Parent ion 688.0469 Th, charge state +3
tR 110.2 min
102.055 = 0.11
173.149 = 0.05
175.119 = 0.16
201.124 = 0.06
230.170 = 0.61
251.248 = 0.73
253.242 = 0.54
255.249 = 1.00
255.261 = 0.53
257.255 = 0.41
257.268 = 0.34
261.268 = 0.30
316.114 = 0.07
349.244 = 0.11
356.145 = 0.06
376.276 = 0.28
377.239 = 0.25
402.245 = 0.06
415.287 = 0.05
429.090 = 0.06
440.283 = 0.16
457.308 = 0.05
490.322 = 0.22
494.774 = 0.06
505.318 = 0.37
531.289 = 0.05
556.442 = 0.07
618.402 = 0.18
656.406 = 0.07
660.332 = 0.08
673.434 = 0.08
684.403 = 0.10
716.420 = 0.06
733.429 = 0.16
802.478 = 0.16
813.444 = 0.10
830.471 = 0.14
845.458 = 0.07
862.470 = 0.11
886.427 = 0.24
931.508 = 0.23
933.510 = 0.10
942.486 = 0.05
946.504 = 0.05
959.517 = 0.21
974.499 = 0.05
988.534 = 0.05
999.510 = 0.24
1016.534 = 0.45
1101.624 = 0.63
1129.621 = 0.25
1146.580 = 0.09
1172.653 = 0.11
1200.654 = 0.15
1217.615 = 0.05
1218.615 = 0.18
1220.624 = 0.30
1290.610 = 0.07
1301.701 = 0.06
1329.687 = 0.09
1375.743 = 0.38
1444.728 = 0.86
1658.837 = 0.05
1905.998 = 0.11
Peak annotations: y1 +K[+229.1629] at 376.28, y2 +E at 505.32, y3 +I at 618.40, y4 +D at 733.43, y5 +E at 862.47, y6 +A at 933.51, b2 +[+229.1629]-AR at 457.31, b5 +PFE at 830.47, b6 +E at 959.52, b7 +G at 1016.53, b8 +L at 1129.62, b9 +A at 1200.65, b11 +ED at 1444.73, b2-17 at 440.28, b4-17 at 684.40, b5-17 at 813.44, b6-17 at 942.49, b7-17 at 999.51, a5 at 802.48, a8 at 1101.62, internal-EEG at 316.11, E immonium at 102.06, cleaved tag at 230.17
Assignment: [+229.1629]-ARPFEEGLAEDIEK[+229.1629], 99%
Precursor mass error: +2.0 ppm
Intensity explained: 42%
Bond coverage: 10 of 13
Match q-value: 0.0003
Neutral mass: 2061.119 Da
Stretches of unproven order: A1-R2, P3-E5

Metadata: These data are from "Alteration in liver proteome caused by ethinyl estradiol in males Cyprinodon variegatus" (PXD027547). The biological source of the sample is Cyprinodon variegatus. Recorded for this sample: run type: fraction series; material: liver; sex: male; TMT mix: 5 ethinyl estradiol 100 ng/L pools and 5 solvent control (DMSO) pools; time: 7 days exposure. Protease used: trypsin. What were the spectra measured on? LTQ Orbitrap Elite.